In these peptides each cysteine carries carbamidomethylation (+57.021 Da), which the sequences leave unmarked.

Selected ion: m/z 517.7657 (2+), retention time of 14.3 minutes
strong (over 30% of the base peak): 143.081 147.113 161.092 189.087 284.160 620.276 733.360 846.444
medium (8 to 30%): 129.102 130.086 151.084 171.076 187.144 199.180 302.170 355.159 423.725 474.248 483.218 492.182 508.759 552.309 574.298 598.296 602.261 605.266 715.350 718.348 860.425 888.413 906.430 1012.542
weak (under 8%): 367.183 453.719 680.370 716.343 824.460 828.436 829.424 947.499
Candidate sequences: {"STLIHQGEK and a sodium ion in place of a proton (+21.982 Da), position not fixed by the fragments": "90%"}
From protein: cAMP-activated global transcriptional regulator CRP (crp, P0ACK0)
Protein positions: 28-36
Measured neutral mass: 1033.517 Da
Explained peaks:
147.113 y1
355.159 y3
483.218 y4
620.276 y5
733.360 y6
367.183 y6 2+
846.444 y7
423.725 y7 2+
947.499 y8
474.248 y8 2+
189.087 b2
302.170 b3
552.309 b5
680.370 b6
888.413 b8
129.102 y1-H2O
130.086 y1-NH3
602.261 y5-H2O
715.350 y6-H2O
828.436 y7-H2O
829.424 y7-NH3
171.076 b2-H2O
284.160 b3-H2O
161.092 a2
860.425 a8
508.759 precursor-H2O 2+

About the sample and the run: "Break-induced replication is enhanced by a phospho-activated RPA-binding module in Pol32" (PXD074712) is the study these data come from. Species in the dataset: Escherichia coli and Saccharomyces cerevisiae. The sample: material: recombinant Trx-Pol32 RBM (aa 248-264) fusion protein expressed in E. coli; treatment: in vitro kinase reaction with TAP-tagged Rim11. The digesting enzyme was trypsin. The instrument was Orbitrap Exploris 480, and the fragmentation method was HCD.